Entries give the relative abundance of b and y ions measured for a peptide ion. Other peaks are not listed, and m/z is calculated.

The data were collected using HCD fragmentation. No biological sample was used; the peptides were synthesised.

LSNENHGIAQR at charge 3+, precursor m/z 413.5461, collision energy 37
175.119=31% "y1"
201.123=4% "b2"
303.178=9% "y2"
341.193=24% "y6^2"
374.215=34% "y3"
398.215=5% "y7^2"
462.736=1% "y8^2"
487.299=21% "y4"
519.757=3% "y9^2"
544.320=100% "y5"
563.273=5% "y10^2"
681.379=31% "y6"
752.332=2% "b7"
795.422=14% "y7"
924.465=5% "y8"

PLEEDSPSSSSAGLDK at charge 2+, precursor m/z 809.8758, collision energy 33
147.113=27% "y1"
211.144=66% "b2"
262.140=18% "y2"
340.187=37% "b3"
432.245=27% "y4"
469.229=20% "b4"
474.735=9% "y10^2"
503.282=100% "y5"
584.256=27% "b5"
590.314=17% "y6"
671.288=9% "b6"
677.346=18% "y7"
764.378=15% "y8"
851.411=9% "y9"
948.463=77% "y10"
1035.495=47% "y11"
1150.522=27% "y12"
1279.565=21% "y13"
1408.607=37% "y14"
1521.692=10% "y15"

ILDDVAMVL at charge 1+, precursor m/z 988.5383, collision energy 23
231.170=2% "y2"
342.202=2% "b3"
433.248=2% "y4"
457.229=8% "b4"
556.298=21% "b5"
627.335=44% "b6"
758.375=88% "b7"
857.444=100% "b8"

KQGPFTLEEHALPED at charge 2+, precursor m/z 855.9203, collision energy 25
257.161=3% "b2"
263.087=2% "y2"
314.182=1% "b3"
360.140=100% "y3"
473.224=10% "y4"
544.261=1% "y5"
558.303=1% "b5"
584.293=6% "b10^2"
619.812=24% "b11^2"
659.351=1% "b6"
676.354=36% "b12^2"
681.320=3% "y6"
724.880=4% "b13^2"
772.435=2% "b7"
789.402=12% "b14^2"
791.873=3% "y14^2"
810.363=2% "y7"
901.478=3% "b8"
939.405=1% "y8"
1030.520=3% "b9"
1052.490=2% "y9"
1153.537=1% "y10"
1167.579=4% "b10"
1238.616=7% "b11"
1351.700=30% "b12"
1454.680=2% "y13"

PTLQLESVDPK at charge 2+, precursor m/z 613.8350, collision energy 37
147.113=21% "y1"
199.108=22% "b2"
244.166=100% "y2"
312.192=7% "b3"
359.193=5% "y3"
440.250=14% "b4"
458.261=1% "y4"
545.293=7% "y5"
553.334=2% "b5"
674.336=6% "y6"
682.377=4% "b6"
769.409=2% "b7"
787.420=9% "y7"
915.478=5% "y8"
983.504=3% "b9"
1028.562=6% "y9"
1129.610=4% "y10"

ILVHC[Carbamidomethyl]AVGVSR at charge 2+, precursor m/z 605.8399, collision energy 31
175.119=5% "y1"
227.175=36% "b2"
262.151=5% "y2"
326.244=2% "b3"
361.219=1% "y3"
374.692=1% "y7^2"
418.241=12% "y4"
443.222=100% "y8^2"
463.303=9% "b4"
492.756=46% "y9^2"
517.309=10% "y5"
549.298=20% "y10^2"
588.346=26% "y6"
623.333=4% "b5"
694.370=5% "b6"
748.377=79% "y7"
793.439=3% "b7"
850.460=2% "b8"
885.436=56% "y8"
949.529=3% "b9"
984.504=27% "y9"
1036.561=1% "b10"
1097.588=2% "y10"

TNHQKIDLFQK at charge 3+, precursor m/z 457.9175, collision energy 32
147.113=58% "y1"
216.098=26% "b2"
241.111=3% "b4^2"
268.166=5% "y4^2"
275.171=34% "y2"
305.159=9% "b5^2"
353.157=34% "b3"
361.701=14% "b6^2"
419.214=22% "b7^2"
422.240=60% "y3"
475.756=21% "b8^2"
481.215=40% "b4"
510.298=4% "y8^2"
535.324=59% "y4"
549.291=13% "b9^2"
578.827=43% "y9^2"
609.310=22% "b5"
635.849=11% "y10^2"
650.351=100% "y5"
722.394=7% "b6"
763.435=30% "y6"
837.421=12% "b7"
891.530=16% "y7"
950.505=8% "b8"
1019.588=7% "y8"
1097.574=5% "b9"

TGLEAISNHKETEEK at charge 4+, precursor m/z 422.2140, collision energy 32
147.113=34% "y1"
159.076=27% "b2"
272.160=15% "b3"
276.155=31% "y2"
401.203=12% "b4"
405.198=7% "y3"
450.725=43% "y7^2"
472.232=16% "y12^3"
472.240=16% "b5"
506.246=17% "y4"
507.746=17% "y8^2"
551.262=100% "y9^2"
607.804=26% "y10^2"
635.288=29% "y5"
643.323=34% "y11^2"
707.844=34% "y12^2"
763.383=36% "y6"
764.386=13% "y13^2"
900.442=15% "y7"
1101.517=15% "y9"

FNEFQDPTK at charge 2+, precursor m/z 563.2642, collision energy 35
147.113=26% "y1"
248.160=13% "y2"
262.119=41% "b2"
345.213=100% "y3"
391.161=21% "b3"
460.240=26% "y4"
588.299=23% "y5"
735.367=34% "y6"
864.410=31% "y7"
978.453=18% "y8"

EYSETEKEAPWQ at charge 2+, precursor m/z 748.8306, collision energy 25
147.076=57% "y1"
293.113=17% "b2"
333.156=20% "y2"
380.145=4% "b3"
430.208=100% "y3"
501.246=12% "y4"
509.188=3% "b4"
559.262=7% "y9^2"
582.756=5% "b10^2"
602.778=4% "y10^2"
630.288=2% "y5"
675.796=4% "b11^2"
684.309=2% "y11^2"
758.383=18% "y6"
867.373=2% "b7"
887.426=23% "y7"
988.473=39% "y8"
996.416=10% "b8"
1067.453=62% "b9"
1117.516=13% "y9"
1164.505=8% "b10"
1204.548=44% "y10"
1350.585=21% "b11"

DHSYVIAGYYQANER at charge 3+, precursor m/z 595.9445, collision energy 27
175.119=9% "y1"
253.093=9% "b2"
309.154=5% "y5^2"
340.125=3% "b3"
358.174=3% "b6^2"
390.685=29% "y6^2"
393.693=13% "b7^2"
418.204=26% "y3"
422.203=12% "b8^2"
472.217=10% "y7^2"
489.242=79% "y4"
503.188=16% "b4"
503.735=4% "b9^2"
602.257=74% "b5"
617.300=100% "y5"
715.341=45% "b6"
780.363=99% "y6"
786.378=22% "b7"
843.400=90% "b8"
943.427=19% "y7"
1000.448=47% "y8"
1006.463=53% "b9"
1071.485=17% "y9"

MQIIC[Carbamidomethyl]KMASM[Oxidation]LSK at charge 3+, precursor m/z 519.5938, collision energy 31
147.113=23% "y1"
234.145=16% "y2"
260.106=80% "b2"
347.229=5% "y3"
373.190=18% "b3"
392.191=3% "y7^2"
456.238=8% "y8^2"
486.274=4% "b4"
494.264=5% "y4"
536.253=58% "y9^2"
581.296=19% "y5"
592.795=56% "y10^2"
649.337=100% "y11^2"
652.333=38% "y6"
713.367=35% "y12^2"
774.400=3% "b6"
783.374=31% "y7"
911.469=16% "y8"
1071.500=17% "y9"
1184.584=5% "y10"

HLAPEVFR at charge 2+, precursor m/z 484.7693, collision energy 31
175.119=10% "y1"
251.150=62% "b2"
322.187=12% "y2"
324.179=4% "y5^2"
421.256=7% "y3"
548.283=1% "b5"
550.298=2% "y4"
647.351=46% "y5"
718.388=100% "y6"
794.420=1% "b7"
831.472=44% "y7"